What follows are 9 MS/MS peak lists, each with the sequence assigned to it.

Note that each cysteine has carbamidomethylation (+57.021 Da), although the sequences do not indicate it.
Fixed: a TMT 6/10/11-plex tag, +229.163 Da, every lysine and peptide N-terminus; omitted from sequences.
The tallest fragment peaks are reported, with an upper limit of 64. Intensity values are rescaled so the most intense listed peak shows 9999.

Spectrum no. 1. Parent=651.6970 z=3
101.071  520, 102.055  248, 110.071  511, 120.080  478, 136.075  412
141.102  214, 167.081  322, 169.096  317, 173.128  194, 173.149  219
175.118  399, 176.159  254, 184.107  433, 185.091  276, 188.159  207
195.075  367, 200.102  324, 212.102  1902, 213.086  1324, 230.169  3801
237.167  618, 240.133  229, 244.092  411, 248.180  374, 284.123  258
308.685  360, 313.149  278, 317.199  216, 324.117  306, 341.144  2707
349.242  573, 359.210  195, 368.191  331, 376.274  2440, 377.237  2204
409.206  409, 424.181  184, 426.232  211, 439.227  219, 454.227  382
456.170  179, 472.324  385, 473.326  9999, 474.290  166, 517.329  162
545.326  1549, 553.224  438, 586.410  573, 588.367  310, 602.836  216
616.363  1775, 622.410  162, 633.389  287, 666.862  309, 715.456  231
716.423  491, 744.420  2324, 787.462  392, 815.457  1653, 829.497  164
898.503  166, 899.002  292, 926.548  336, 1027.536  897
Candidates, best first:
#1 FPAAQAPDPNEIPK | 0.99
Marked peaks:
101.071,imm. Q
102.055,imm. E
120.080,imm. F
141.102,internal-PA-CO
169.096,internal-PA
184.107,internal-PN-CO
185.091,internal-PD-CO
200.102,internal-AQ
212.102,internal-PN
213.086,internal-PD
230.169,cleaved tag
237.167,y2²⁺
240.133,internal-PAA
244.092,internal-NE
284.123,internal-APD
341.144,internal-PNE
349.242,a1
368.191,internal-PAAQ
376.274,y1
377.237,b1
424.181,internal-PDPN
439.227,internal-PAAQA
454.227,internal-PNEI
456.170,internal-DPNE
473.326,y2
474.290,b2
517.329,a3
545.326,b3
553.224,internal-PDPNE
586.410,y3
588.367,a4
616.363,b4
715.456,y4
716.423,a5
744.420,b5
787.462,a6
815.457,b6
829.497,y5
926.548,y6
1027.536,b8

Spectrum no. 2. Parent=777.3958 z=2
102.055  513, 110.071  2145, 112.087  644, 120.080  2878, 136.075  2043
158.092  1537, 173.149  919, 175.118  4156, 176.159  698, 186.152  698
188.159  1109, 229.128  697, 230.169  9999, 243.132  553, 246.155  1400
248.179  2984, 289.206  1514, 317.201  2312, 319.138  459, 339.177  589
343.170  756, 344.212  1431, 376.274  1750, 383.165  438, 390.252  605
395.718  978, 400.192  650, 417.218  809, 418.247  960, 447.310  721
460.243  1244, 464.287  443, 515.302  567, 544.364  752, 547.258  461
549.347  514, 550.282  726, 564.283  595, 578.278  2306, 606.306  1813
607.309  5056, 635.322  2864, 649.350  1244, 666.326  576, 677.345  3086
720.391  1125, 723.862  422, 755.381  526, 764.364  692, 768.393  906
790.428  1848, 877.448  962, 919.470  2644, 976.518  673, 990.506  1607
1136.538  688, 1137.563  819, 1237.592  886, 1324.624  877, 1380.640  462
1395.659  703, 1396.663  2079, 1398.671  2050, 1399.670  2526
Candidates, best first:
#1 STCVLEAFGNAR | 0.99
Marked peaks:
102.055,imm. E
112.087,imm. R-NH3
120.080,imm. F
158.092,y1-NH3
175.118,y1
229.128,y2-NH3
230.169,cleaved tag
243.132,internal-LE
246.155,y2
289.206,a1
317.201,b1
319.138,internal-FGN
343.170,y3-NH3
390.252,a2
400.192,y4-NH3
417.218,y4
418.247,b2
547.258,y5-NH3
550.282,a3
564.283,y5
578.278,b3
635.322,y6
649.350,a4
677.345,b4
764.364,y7
768.393,precursor-H2O²⁺
790.428,b5
877.448,y8
919.470,b6
976.518,y9
990.506,b7
1136.538,y10
1237.592,y11

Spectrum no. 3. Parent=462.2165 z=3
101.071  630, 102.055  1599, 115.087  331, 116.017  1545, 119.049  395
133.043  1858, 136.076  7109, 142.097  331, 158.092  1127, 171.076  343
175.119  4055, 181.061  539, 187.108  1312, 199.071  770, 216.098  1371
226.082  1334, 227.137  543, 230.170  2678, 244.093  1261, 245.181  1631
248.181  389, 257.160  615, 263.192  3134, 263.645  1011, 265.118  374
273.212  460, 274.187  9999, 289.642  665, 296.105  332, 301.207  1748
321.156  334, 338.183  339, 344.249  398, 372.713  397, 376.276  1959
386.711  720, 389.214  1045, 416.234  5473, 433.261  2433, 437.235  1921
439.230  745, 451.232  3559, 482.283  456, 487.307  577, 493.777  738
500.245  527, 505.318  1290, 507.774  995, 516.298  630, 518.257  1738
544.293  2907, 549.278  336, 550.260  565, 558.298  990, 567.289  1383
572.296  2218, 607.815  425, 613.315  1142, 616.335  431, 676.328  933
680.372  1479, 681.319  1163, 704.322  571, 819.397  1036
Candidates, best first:
#1 ADQCYEDVR | 0.99
Marked peaks:
101.071,imm. Q
102.055,imm. E
133.043,imm. C(cam)
136.076,imm. Y
158.092,y1-NH3
175.119,y1
216.098,internal-DQ-CO
230.170,cleaved tag
244.093,internal-DQ
257.160,y2-NH3
273.212,a1
274.187,y2
301.207,b1
389.214,y3
416.234,b2
500.245,y4-H2O
516.298,a3
518.257,y4
544.293,b3
676.328,a4
681.319,y5
704.322,b4

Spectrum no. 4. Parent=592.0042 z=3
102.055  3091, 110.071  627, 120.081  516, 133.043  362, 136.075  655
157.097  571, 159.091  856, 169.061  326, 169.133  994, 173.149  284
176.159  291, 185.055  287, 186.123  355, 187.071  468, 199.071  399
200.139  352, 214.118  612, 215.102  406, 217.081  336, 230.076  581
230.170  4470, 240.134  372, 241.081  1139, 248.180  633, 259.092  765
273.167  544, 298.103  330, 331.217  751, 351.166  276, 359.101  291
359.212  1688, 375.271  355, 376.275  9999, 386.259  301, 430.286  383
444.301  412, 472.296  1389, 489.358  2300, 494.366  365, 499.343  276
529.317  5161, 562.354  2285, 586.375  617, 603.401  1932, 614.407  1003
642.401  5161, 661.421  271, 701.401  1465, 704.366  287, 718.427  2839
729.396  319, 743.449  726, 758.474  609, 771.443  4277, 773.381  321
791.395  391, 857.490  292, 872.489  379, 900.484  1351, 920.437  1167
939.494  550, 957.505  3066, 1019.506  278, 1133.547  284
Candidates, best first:
#1 ELGLEEGVDNLK | 0.99
Marked peaks:
102.055,imm. E
157.097,internal-GV
169.061,internal-EG-H2O
187.071,internal-EG
215.102,internal-VD
230.076,internal-DN
230.170,cleaved tag
241.081,internal-EE-H2O
259.092,internal-EE
331.217,a1
359.212,b1
376.275,y1
444.301,a2
472.296,b2
489.358,y2
529.317,b3
586.375,y3-NH3
603.401,y3
614.407,a4
642.401,b4
701.401,y4-NH3
718.427,y4
743.449,a5
771.443,b5
857.490,y6-NH3
872.489,a6
900.484,b6
939.494,b7-H2O
957.505,b7

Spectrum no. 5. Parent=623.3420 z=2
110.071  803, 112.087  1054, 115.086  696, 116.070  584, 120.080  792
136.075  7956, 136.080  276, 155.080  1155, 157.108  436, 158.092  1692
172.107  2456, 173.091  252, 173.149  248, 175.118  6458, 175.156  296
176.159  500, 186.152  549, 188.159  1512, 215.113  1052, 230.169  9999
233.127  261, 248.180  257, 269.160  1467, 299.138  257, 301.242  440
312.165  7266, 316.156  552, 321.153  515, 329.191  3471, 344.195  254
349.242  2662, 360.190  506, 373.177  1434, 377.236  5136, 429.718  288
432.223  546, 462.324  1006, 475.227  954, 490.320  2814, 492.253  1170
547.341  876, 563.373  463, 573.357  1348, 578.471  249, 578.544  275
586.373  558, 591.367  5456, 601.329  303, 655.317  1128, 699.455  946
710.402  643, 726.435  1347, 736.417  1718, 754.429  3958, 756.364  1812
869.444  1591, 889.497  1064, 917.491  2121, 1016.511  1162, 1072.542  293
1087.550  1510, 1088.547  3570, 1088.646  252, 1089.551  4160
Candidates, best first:
#1 FLTYYPGR | 0.99
Marked peaks:
112.087,imm. R-NH3
120.080,imm. F
136.075,imm. Y
155.080,internal-PG
157.108,y1-H2O
158.092,y1-NH3
175.118,y1
215.113,y2-NH3
230.169,cleaved tag
312.165,y3-NH3
329.191,y3
349.242,a1
377.236,b1
462.324,a2
475.227,y4-NH3
490.320,b2
492.253,y4
563.373,a3
573.357,b3-H2O
591.367,b3
655.317,y5
726.435,a4
736.417,b4-H2O
754.429,b4
756.364,y6
869.444,y7
889.497,a5
917.491,b5

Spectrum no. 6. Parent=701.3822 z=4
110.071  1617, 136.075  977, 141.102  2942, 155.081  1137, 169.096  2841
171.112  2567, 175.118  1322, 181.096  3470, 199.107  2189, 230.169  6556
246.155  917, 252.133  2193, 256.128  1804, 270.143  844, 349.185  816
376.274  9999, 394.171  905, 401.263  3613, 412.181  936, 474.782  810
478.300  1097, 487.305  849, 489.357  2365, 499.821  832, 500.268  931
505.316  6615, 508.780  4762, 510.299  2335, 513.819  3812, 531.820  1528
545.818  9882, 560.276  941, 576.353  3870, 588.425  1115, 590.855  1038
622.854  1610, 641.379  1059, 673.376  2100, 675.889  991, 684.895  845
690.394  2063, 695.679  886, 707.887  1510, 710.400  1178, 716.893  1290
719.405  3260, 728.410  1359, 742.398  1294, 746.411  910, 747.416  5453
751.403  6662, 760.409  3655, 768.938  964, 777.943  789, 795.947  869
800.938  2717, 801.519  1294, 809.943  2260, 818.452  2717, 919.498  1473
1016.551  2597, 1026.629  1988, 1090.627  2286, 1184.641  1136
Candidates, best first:
#1 VKDM(+15.99)AAPGTSSVPAPTAGNAEK | 0.99
Marked peaks:
141.102,internal-AP-CO
155.081,internal-PG
169.096,internal-AP
171.112,internal-PT-CO
181.096,internal-PT-H2O
199.107,internal-PT
230.169,cleaved tag
252.133,internal-APT-H2O
256.128,internal-PGT
270.143,internal-APT
376.274,y1
401.263,b3²⁺
474.782,b4²⁺
487.305,y2-H2O
500.268,y8-NH3²⁺
505.316,y2
508.780,y8²⁺
510.299,b5²⁺
545.818,b6²⁺
576.353,y3
622.854,b8²⁺
673.376,b9²⁺
690.394,y4
707.887,b10-H2O²⁺
716.893,b10²⁺
747.416,y5
751.403,b11-H2O²⁺
760.409,b11²⁺
800.938,b12-H2O²⁺
801.519,b3
809.943,b12²⁺
818.452,y6
919.498,y7
1016.551,y8
1026.629,b6-CH4SO
1090.627,b6
1184.641,y10

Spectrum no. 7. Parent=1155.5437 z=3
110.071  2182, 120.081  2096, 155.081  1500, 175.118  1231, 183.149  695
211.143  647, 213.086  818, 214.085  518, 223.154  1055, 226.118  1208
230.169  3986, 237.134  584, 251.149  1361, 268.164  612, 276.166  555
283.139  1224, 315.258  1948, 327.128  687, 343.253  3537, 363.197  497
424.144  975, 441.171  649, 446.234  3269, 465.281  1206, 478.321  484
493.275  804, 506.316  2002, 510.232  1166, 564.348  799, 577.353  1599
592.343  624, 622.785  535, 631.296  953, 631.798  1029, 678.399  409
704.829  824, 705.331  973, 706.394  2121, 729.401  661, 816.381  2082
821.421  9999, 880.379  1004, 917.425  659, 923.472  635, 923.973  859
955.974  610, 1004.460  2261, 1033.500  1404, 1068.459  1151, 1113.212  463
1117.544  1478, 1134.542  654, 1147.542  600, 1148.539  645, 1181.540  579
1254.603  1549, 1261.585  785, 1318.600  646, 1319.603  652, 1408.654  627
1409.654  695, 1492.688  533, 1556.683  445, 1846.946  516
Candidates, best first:
#1 IYAEDPDNNFM(+15.99)PGAGPLVHLSTPSADM(+15.99)STR | 0.99
Marked peaks:
110.071,imm. H
120.081,imm. F
155.081,internal-PG
175.118,y1
183.149,internal-PL-CO
211.143,internal-PL
213.086,internal-DP
223.154,internal-HL-CO
226.118,internal-PGA
230.169,cleaved tag
237.134,internal-VH
251.149,internal-HL
268.164,internal-GPL
276.166,y2
283.139,internal-PGAG
315.258,a1
327.128,internal-PDN
343.253,b1
363.197,y3
441.171,internal-PDNN
446.234,y4-CH4SO
478.321,a2
493.275,internal-PGAGPL
506.316,b2
510.232,y4
577.353,b3
678.399,a4
706.394,b4
816.381,y8-CH4SO
821.421,b5
880.379,y8
917.425,y9-CH4SO
1004.460,y10-CH4SO
1033.500,b7
1068.459,y10
1117.544,y11-CH4SO
1147.542,b8
1148.539,b8 13C
1181.540,y11
1254.603,y12-CH4SO
1261.585,b9
1318.600,y12
1319.603,y12 13C
1408.654,b10
1409.654,b10 13C

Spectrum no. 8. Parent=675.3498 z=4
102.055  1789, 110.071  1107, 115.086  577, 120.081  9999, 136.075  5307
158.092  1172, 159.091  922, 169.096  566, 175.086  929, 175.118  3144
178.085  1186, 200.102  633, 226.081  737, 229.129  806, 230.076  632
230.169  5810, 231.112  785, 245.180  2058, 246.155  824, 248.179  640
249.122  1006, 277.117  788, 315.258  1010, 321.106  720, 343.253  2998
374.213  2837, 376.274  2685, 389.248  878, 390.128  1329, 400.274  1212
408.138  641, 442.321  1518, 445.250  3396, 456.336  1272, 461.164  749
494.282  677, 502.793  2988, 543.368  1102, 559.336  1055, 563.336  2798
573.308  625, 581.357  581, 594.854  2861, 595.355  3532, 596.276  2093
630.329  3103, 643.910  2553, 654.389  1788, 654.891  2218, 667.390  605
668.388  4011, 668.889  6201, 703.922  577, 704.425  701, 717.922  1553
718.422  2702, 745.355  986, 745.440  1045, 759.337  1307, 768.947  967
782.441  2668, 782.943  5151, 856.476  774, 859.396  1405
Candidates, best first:
#1 LVPGRHDIAFVEFENDGQAGAAR | 0.99
Marked peaks:
102.055,imm. E
110.071,imm. H
120.081,imm. F
158.092,y1-NH3
175.118,y1
200.102,internal-QA
229.129,y2-NH3
230.076,internal-ND
230.169,cleaved tag
246.155,y2
249.122,internal-EF-CO
277.117,internal-EF
315.258,a1
343.253,b1
374.213,y4
442.321,b2
445.250,y5
494.282,b7-NH3²⁺
502.793,b7²⁺
559.336,b8²⁺
573.308,y6
594.854,b9²⁺
595.355,b9²⁺ 13C
630.329,y7
668.388,b10²⁺
668.889,b10²⁺ 13C
717.922,b11²⁺
718.422,b11²⁺ 13C
745.355,y8
782.441,b12²⁺
859.396,y9

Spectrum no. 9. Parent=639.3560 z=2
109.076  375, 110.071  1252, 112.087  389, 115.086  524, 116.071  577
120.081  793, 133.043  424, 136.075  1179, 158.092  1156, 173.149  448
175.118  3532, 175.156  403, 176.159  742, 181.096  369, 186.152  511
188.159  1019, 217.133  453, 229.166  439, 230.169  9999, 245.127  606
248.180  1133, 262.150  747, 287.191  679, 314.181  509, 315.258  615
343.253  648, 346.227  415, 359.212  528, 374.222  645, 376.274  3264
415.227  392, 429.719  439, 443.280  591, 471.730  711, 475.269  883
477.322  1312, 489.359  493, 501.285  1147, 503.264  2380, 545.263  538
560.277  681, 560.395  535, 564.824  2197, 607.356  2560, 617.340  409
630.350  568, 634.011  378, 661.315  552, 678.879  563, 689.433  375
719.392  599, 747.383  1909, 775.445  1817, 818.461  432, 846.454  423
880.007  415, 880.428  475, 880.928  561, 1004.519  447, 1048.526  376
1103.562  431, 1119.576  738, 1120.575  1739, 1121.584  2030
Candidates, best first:
#1 GSEPFVTGVR | 0.99
Marked peaks:
112.087,imm. R-NH3
120.081,imm. F
158.092,y1-NH3
175.118,y1
230.169,cleaved tag
287.191,b1
314.181,y3-NH3
346.227,a2
374.222,b2
415.227,y4-NH3
475.269,a3
503.264,b3
630.350,precursor-H2O²⁺
719.392,a5
747.383,b5
775.445,y7
818.461,a6
846.454,b6
1004.519,b8

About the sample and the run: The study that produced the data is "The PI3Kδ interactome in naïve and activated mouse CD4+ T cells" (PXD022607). The sample originates from Mus musculus. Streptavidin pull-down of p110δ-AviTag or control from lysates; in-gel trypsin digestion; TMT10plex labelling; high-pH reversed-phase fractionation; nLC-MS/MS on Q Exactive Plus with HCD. Experimental condition: material: CD4+ T cell blasts; extract: streptavidin affinity purification; mixed: p110δ-AviTag vs control pull-down, unstimulated vs TCR-stimulated. The enzyme used for digestion was trypsin. The measurements used Q Exactive Plus as the mass spectrometer and HCD for fragmentation.